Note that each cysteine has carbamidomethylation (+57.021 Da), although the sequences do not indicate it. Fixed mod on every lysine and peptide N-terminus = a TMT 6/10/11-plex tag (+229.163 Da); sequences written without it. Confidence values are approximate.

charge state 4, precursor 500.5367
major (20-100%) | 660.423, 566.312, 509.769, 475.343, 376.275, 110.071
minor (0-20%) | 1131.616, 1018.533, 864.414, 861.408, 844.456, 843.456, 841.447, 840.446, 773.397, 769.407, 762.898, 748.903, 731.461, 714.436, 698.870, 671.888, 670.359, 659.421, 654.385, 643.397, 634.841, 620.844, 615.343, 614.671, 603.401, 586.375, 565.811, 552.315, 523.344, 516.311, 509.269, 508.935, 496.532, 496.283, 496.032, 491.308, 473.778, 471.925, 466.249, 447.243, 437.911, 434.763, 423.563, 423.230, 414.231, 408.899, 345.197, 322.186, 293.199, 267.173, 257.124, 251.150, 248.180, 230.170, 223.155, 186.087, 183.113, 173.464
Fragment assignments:
376.275: y1 +K
475.343: y2 +V
603.401: y3 +Q
660.423: y4 +G
731.461: y5 +A
434.763: y6++ +H
491.308: y7++ +L
267.173: b2++ +FR
1018.533: b6
509.769: b6++
1131.616: b7 +L
566.312: b7++
634.841: b8++ +H
423.563: b8+++
670.359: b9++ +A
447.243: b9+++
698.870: b10++ +G
466.249: b10+++
762.898: b11++ +Q
508.935: b11+++
586.375: y3-NH3
643.397: y4-NH3
714.436: y5-NH3
516.311: b2-NH3
773.397: b4-NH3
496.032: precursor-H2O++++
496.283: precursor-NH3++++
186.087: int. GQ
223.155: int. LH-CO
251.150: int. LH
257.124: int. AGQ
322.186: int. LHA
110.071: immonium H
230.170: whole tag
496.532: precursor-NH3++++ 13C
509.269: b11+++ 13C
Ranking:
1. FRPCIDLHAGQVK: confident
Chemical formula: C84[13C]8H149N23[15N]2O22S
Calculated monoisotopic mass: 1998.1239 Da
Explained intensity: 82%
Bonds covered: 8 of 12
Protein's organism: Chaetomium thermophilum
Measured neutral mass: 1998.118 Da

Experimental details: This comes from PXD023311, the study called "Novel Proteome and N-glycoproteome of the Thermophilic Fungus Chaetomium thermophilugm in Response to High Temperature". Organism of origin: Thermochaetoides thermophila. Sample details: strain: CGMCC 3.17990; material: mycelium; medium: CCM medium; time: 3 days growth; temperature: 30, 50 and 55 °C mixed in one TMT set; fraction: 6. The proteins had been digested by trypsin. Setup: Q Exactive Plus, HCD.